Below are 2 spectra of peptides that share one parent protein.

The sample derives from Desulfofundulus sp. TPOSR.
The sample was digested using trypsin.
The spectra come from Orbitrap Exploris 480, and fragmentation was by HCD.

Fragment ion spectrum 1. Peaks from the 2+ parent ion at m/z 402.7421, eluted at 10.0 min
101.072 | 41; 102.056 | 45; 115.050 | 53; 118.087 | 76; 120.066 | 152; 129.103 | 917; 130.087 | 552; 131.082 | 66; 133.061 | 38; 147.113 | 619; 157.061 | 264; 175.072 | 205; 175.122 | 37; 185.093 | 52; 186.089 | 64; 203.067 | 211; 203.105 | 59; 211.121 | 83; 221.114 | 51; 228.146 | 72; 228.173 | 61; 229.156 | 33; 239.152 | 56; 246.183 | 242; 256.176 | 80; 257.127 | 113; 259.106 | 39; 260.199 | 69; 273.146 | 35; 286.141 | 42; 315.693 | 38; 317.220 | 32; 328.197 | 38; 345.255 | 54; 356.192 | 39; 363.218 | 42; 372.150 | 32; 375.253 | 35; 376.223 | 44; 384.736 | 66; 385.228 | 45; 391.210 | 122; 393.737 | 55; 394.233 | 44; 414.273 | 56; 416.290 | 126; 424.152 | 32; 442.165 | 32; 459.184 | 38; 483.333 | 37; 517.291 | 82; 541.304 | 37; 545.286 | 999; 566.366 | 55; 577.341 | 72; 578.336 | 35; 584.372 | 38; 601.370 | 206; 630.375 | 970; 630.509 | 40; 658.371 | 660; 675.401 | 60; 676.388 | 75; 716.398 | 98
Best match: ARYPGIK
Reliability: firm, 98%
Fragment matches:
147.113 y1
260.199 y2
317.220 y3
414.273 y4
577.341 y5
228.146 b2
391.210 b3
545.286 b5
273.146 b5(2+)
658.371 b6
129.103 y1-H2O
130.087 y1-NH3
211.121 b2-NH3
363.218 a3
517.291 a5
630.375 a6
393.737 p-H2O(2+)
394.233 p-NH3(2+)

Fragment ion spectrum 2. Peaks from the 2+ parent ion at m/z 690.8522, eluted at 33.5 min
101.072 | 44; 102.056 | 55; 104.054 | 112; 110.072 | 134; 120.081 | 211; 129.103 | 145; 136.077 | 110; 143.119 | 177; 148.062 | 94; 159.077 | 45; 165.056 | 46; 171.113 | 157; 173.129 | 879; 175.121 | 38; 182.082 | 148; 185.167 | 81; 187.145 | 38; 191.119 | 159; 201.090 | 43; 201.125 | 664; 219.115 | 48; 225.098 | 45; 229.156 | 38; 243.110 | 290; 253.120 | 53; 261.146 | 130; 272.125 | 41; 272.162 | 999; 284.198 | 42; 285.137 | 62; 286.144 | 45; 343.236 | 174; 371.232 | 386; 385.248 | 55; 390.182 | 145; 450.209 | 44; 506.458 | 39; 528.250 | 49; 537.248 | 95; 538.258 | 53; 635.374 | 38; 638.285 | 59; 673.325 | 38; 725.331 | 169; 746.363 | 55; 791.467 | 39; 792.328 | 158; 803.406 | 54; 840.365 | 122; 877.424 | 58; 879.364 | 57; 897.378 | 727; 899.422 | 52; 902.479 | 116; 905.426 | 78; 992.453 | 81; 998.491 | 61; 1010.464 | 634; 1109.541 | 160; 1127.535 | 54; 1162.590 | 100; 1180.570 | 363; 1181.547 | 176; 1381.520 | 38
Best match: TVAVIGDSTFFHS
Reliability: good, 90%
Fragment matches:
243.110 y2
390.182 y3
537.248 y4
725.331 y6
840.365 y7
897.378 y8
1010.464 y9
1109.541 y10
1180.570 y11
201.125 b2
272.162 b3
371.232 b4
225.098 y2-H2O
879.364 y8-H2O
992.453 y9-H2O
173.129 a2
343.236 a4
143.119 int(VA-CO)
171.113 int(VA)
284.198 int(AVI)
285.137 int(FH)
286.144 int(IGD)
110.072 Imm-H
120.081 Imm-F

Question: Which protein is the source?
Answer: Indolepyruvate oxidoreductase subunit IorA (SAMN02745219_02830, A0A1M6KAT7, Desulfofundulus thermosubterraneus).

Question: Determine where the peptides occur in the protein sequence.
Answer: ARYPGIK (39-45), TVAVIGDSTFFHS (421-433).

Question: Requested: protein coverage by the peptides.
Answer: The peptides cover 20 of the 597 residues, i.e. 3%.